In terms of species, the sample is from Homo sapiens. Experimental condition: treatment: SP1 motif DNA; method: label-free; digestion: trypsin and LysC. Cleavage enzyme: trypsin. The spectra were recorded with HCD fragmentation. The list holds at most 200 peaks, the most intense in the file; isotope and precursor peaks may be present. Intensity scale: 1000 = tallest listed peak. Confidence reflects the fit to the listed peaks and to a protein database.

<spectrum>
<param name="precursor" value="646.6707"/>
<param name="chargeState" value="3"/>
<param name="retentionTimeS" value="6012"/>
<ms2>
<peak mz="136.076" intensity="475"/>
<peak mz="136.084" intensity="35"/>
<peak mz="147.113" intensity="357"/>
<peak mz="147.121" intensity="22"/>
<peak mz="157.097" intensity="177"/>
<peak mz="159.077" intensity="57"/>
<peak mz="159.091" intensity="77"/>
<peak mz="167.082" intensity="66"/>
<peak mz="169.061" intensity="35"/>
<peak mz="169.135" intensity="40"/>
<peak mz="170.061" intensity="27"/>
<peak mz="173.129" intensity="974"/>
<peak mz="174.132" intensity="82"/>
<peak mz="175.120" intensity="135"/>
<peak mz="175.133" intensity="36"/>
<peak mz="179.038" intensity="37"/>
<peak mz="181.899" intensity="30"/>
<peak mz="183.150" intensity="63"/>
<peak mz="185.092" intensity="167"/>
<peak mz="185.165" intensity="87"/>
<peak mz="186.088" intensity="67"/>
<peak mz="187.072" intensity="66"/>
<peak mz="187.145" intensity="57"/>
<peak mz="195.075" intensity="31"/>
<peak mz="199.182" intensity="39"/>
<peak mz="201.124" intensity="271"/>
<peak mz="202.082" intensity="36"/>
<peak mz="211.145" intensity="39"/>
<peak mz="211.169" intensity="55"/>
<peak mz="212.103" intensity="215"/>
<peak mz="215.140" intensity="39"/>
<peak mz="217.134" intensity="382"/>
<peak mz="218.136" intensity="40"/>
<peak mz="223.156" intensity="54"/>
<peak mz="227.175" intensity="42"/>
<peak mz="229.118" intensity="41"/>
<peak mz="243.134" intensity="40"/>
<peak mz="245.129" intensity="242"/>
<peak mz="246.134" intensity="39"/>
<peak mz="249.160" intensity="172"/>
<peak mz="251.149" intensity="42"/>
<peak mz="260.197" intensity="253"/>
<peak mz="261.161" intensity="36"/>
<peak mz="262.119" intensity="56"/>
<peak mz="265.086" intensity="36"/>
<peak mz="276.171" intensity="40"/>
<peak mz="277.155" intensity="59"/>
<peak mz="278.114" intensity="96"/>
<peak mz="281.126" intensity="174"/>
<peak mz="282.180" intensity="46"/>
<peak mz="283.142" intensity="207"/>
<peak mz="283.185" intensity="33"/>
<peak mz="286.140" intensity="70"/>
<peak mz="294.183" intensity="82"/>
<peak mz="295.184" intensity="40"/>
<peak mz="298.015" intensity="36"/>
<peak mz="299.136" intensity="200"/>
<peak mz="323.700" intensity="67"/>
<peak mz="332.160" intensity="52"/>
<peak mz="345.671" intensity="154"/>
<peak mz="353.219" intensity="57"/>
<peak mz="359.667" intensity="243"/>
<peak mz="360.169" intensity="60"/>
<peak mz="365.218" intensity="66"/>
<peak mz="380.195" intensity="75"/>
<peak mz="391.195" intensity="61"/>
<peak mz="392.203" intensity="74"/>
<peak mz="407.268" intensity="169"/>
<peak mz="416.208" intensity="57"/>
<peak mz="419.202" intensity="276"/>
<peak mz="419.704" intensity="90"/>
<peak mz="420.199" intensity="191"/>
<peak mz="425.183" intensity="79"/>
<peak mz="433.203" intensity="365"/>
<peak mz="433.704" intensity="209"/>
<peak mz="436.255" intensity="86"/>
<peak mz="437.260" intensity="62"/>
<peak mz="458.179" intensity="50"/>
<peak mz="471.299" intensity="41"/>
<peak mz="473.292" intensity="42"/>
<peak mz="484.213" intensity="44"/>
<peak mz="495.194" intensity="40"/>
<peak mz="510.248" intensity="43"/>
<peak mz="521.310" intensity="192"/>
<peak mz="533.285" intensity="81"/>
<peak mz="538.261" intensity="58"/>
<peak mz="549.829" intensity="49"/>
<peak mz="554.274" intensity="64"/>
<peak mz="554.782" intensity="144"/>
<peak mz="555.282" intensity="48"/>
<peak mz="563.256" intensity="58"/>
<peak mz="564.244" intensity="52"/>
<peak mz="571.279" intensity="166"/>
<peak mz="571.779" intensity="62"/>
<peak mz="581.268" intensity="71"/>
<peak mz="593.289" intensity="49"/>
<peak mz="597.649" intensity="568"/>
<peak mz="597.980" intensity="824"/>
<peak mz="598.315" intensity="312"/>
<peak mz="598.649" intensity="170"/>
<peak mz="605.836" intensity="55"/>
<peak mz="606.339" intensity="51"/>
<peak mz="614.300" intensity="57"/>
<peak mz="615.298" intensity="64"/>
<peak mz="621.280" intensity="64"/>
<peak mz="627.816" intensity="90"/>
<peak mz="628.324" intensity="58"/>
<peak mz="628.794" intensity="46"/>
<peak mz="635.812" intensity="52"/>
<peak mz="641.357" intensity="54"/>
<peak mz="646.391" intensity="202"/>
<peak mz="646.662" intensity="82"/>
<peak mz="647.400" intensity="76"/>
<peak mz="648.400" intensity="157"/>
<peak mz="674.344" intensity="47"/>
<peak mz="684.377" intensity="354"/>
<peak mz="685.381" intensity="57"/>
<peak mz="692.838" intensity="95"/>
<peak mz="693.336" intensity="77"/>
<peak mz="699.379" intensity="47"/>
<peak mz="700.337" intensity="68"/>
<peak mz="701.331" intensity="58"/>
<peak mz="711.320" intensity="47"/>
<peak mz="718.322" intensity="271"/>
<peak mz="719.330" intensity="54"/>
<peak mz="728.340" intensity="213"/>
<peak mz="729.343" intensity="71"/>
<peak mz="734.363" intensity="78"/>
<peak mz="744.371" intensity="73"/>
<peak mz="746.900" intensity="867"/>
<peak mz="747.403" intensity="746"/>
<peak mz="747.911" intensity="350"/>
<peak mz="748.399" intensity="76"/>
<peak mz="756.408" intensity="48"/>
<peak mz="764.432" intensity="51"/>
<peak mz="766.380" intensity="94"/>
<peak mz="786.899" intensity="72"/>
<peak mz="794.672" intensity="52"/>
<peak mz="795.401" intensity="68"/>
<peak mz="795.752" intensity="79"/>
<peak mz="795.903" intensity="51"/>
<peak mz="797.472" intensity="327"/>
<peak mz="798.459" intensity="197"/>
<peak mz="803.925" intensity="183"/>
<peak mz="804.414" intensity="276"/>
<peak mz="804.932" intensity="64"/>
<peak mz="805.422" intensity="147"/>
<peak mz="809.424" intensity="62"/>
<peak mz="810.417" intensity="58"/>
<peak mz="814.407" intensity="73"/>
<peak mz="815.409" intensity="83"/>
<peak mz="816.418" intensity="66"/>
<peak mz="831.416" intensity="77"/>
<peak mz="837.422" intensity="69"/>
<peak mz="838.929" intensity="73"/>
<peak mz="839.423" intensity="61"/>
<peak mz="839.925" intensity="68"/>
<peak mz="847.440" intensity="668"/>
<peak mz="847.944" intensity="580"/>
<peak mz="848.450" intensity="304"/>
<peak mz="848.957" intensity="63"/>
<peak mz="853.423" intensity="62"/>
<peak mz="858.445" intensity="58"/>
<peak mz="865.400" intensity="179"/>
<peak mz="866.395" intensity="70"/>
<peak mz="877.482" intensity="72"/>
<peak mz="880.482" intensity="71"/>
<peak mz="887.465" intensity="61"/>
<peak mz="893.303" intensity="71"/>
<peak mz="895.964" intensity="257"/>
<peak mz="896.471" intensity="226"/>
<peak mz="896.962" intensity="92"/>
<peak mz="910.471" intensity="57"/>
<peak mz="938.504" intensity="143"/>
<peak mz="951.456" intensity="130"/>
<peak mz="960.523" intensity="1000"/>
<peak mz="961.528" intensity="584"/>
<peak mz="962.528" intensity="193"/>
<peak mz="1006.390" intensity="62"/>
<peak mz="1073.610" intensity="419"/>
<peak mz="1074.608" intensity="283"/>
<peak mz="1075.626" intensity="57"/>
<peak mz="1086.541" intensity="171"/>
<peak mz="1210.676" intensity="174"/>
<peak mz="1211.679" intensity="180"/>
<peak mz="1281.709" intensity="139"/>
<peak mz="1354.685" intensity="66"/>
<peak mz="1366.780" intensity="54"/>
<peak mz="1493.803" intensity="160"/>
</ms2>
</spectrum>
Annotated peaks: y1 +K at 147.113, y2 +L at 260.197, y3 +F at 407.268, y4 +N at 521.310, y4++ at 261.161, y5 +Y at 684.377, y6 +L at 797.472, y7 +Y at 960.523, y8 +I at 1073.610, y9 +H at 1210.676, y9++ at 605.836, y10 +A at 1281.709, y10++ at 641.357, y12++ +PN at 746.900, y13++ +N at 803.925, y14++ +S at 847.440, y15++ +P at 895.964, y15+++ at 597.649, b2 +FP at 245.129, b3 +S at 332.160, b7 at 728.340, b8 +H at 865.400, b8++ at 433.203, b10++ +IY at 571.279, b11++ +L at 627.816, b13++ +YN at 766.380, y13-NH3++ at 795.401, y14-NH3++ at 838.929, y15-NH3++ at 887.465, b7-NH3 at 711.320, b12-H2O++ at 700.337, a2 at 217.134, int(PS-CO) at 157.097, int(PS-H2O) at 167.082, int(PS) at 185.092, int(NA) at 186.088, int(SN) at 202.082, int(NP) at 212.103, int(HI-CO) at 223.156, int(IY-CO) at 249.160, int(HI) at 251.149, int(NF) at 262.119, int(IY) at 277.155, int(YN) at 278.114, int(PSN-H2O) at 281.126, int(PNA) at 283.142, int(PSN) at 299.136, int(PNAH) at 420.199, int(YNF) at 425.183, int(PNAHI) at 533.285, int(PSNPNA) at 581.268, imm Y at 136.076, a2 iso1 at 218.136, b2 iso1 at 246.134, b8++ iso1 at 433.704, b10++ iso1 at 571.779, y15+++ iso1 at 597.980, y15+++ iso2 at 598.315, y15+++ iso3 at 598.649, y9++ iso1 at 606.339, y5 iso1 at 685.381, b7 iso1 at 729.343, y12++ iso1 at 747.403, y12++ iso2 at 747.911, y13-NH3++ iso1 at 795.903, y14-NH3++ iso1 at 839.423, y14-NH3++ iso2 at 839.925, y14++ iso1 at 847.944, y14++ iso2 at 848.450, y14++ iso3 at 848.957, y15++ iso1 at 896.471, y7 iso1 at 961.528, y7 iso2 at 962.528, y8 iso1 at 1074.608, y9 iso1 at 1211.679
Best candidate: FPSNPNAHIYLYNFLK
P(correct): 99%
Modified residues: none | Molecular formula: C94H132N22O23 | Theoretical neutral mass: 1936.9836 Da | Precursor mass error: +3.5 ppm | Share of listed intensity explained: 63% | Bonds covered: 14 of 15 | Stretches of unproven order: P5-N6